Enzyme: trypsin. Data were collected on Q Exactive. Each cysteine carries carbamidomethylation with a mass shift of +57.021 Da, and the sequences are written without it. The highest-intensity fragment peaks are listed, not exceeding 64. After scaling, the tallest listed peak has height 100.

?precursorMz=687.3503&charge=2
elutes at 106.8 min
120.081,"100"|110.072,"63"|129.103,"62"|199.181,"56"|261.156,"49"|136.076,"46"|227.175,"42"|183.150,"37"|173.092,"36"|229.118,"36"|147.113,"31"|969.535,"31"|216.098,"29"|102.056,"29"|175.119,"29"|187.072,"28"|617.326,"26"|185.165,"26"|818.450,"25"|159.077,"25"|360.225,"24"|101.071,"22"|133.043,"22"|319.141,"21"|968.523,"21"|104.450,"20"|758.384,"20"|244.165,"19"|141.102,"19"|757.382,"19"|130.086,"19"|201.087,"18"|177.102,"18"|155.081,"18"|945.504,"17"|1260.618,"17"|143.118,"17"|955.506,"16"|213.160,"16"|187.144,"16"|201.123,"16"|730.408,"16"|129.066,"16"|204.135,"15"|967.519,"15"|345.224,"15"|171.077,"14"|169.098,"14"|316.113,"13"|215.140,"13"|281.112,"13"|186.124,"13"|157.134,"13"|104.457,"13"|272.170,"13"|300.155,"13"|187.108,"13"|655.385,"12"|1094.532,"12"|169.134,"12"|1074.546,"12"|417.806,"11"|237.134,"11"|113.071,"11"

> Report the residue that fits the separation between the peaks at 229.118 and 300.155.
Observed difference: 71.037. Matching residue: alanine (A). Residue mass: 71.037.

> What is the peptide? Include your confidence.
IN(deam)AESQIEQVGGK
Match probability: 0.99

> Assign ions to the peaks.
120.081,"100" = unknown|110.072,"63" = unknown|129.103,"62" = y_1-18|199.181,"56" = unknown|261.156,"49" = y_3|136.076,"46" = unknown|227.175,"42" = unknown|183.150,"37" = unknown|173.092,"36" = unknown|229.118,"36" = b_2|147.113,"31" = y_1|969.535,"31" = unknown|216.098,"29" = unknown|102.056,"29" = imm(E)|175.119,"29" = unknown|187.072,"28" = unknown|617.326,"26" = y_6|185.165,"26" = unknown|818.450,"25" = unknown|159.077,"25" = unknown|360.225,"24" = y_4|101.071,"22" = imm(Q)|133.043,"22" = unknown|319.141,"21" = unknown|968.523,"21" = unknown|104.450,"20" = unknown|758.384,"20" = unknown|244.165,"19" = unknown|141.102,"19" = unknown|757.382,"19" = b_7|130.086,"19" = y_1-17|201.087,"18" = unknown|177.102,"18" = unknown|155.081,"18" = unknown|945.504,"17" = y_9|1260.618,"17" = y_12|143.118,"17" = unknown|955.506,"16" = unknown|213.160,"16" = unknown|187.144,"16" = unknown|201.123,"16" = a_2|730.408,"16" = y_7|129.066,"16" = unknown|204.135,"15" = y_2|967.519,"15" = unknown|345.224,"15" = unknown|171.077,"14" = unknown|169.098,"14" = unknown|316.113,"13" = internal N(deam)AE|215.140,"13" = unknown|281.112,"13" = unknown|186.124,"13" = y_2-18|157.134,"13" = unknown|104.457,"13" = unknown|272.170,"13" = unknown|300.155,"13" = b_3|187.108,"13" = y_2-17|655.385,"12" = unknown|1094.532,"12" = unknown|169.134,"12" = unknown|1074.546,"12" = y_10|417.806,"11" = unknown|237.134,"11" = unknown|113.071,"11" = unknown